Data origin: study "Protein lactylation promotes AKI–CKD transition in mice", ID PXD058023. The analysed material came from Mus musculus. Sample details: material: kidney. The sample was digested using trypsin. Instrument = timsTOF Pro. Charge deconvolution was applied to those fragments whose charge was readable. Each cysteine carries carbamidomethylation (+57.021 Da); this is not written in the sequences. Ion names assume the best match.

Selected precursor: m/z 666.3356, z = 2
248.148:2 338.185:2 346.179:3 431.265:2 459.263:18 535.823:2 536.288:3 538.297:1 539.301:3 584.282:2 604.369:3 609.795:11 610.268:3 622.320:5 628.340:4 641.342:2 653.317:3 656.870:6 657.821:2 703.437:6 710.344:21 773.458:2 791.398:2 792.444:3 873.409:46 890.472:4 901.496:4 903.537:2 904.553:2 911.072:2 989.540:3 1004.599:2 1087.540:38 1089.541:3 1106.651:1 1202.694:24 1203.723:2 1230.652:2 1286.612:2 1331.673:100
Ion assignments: 338.185 (y2) | 346.179 (int. MK(hib)) | 431.265 (a3) | 459.263 (b3) | 538.297 (y4) | 609.795 (y9++) | 622.320 (b4) | 653.317 (y5) | 657.821 (precursor-NH3++) | 710.344 (y6) | 873.409 (y7) | 1087.540 (y8)
Proposed sequence: LMK(hib)YGDSLYR (confidence 90%)
Modifications: hydroxyisobutyrylation on K3; Calculated monoisotopic mass: 1330.6591 Da; Mass error: -1.9 ppm; Explained intensity: 44%; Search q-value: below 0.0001; Species: Mus musculus; Observed mass: 1330.657 Da; Order taken from the database: S7-L8, Y9-R10